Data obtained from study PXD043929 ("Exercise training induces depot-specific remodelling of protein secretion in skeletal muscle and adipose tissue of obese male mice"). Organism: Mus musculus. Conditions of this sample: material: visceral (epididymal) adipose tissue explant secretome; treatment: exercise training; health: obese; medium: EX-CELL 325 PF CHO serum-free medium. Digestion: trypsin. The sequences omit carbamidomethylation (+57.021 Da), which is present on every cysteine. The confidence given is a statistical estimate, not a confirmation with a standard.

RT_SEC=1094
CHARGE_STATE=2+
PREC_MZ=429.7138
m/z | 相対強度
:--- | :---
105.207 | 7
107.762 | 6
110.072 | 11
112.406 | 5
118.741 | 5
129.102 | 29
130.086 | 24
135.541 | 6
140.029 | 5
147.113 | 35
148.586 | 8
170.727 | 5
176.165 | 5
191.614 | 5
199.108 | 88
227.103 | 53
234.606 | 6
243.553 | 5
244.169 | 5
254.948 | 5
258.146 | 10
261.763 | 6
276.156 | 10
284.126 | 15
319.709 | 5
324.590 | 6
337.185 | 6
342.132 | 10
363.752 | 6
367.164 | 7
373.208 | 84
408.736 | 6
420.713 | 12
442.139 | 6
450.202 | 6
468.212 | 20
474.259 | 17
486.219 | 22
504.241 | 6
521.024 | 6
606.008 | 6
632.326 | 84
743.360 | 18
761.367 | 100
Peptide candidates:
1) PEGTTPEK (99%)
Modified residues: none | Molecular formula: C36H59N9O15 | Calculated monoisotopic mass: 857.4131 Da | Mass error: -0.0 ppm | Backbone bonds with an ion: 7 of 7 | Precursor neutral mass: 857.413 Da | Residues whose order the peaks leave open: none
Marked peaks: 129.102 y1-H2O; 130.086 y1-NH3; 147.113 y1; 199.108 a2; 227.103 b2; 258.146 y2-H2O; 276.156 y2; 284.126 b3; 367.164 b4-H2O; 373.208 y3; 420.713 parent-H2O++; 468.212 b5-H2O; 474.259 y4; 486.219 b5; 632.326 y6; 743.360 y7-H2O; 761.367 y7